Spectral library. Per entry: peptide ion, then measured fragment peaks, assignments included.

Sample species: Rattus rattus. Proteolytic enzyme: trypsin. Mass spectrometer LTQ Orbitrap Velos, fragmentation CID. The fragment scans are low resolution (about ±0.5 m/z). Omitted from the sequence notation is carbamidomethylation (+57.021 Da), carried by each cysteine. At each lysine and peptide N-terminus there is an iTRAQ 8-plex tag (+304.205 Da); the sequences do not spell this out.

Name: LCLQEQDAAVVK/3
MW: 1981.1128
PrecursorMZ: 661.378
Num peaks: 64
201.2 3
219.2 3
305.3 3
414.4 2
418.4 16 b1
419.4 3 b1 13C
434.4 2 y1-17
442.4 5
443.4 2
450.5 4
451.4 54 y1
452.4 7 y1 13C
466.5 9
474.9 2
477.4 4
490.4 4
539.1 4 b6^2
547.4 2
549.6 7
550.5 100 y2
551.4 17 y2 13C
572.2 2
578.4 5 b2
587.6 5 b7-18^2
596.5 34 b7^2
597.4 3
614.4 2
623.1 6 b8-18^2
629.0 12
632.0 57 b8^2
633.1 3
667.6 78 b9^2
668.4 6
691.5 7 b3
692.5 2 b3 13C
702.7 2
717.1 59 b10^2
718.0 6
720.6 13 y4
721.7 6 y4 13C
722.6 3
766.7 21 b11^2
767.5 3
771.1 3
774.4 5
775.4 2
791.6 3 y5
819.6 9 b4
820.6 4 b4 13C
839.5 4
840.2 4
845.4 4
881.8 3
882.8 8
887.4 2
906.7 2 y6
931.7 2
948.5 6 b5
949.6 2 b5 13C
953.6 8
954.6 4
1076.7 2 b6
1191.6 2 b7
1333.7 3 b9
Confidence: near certain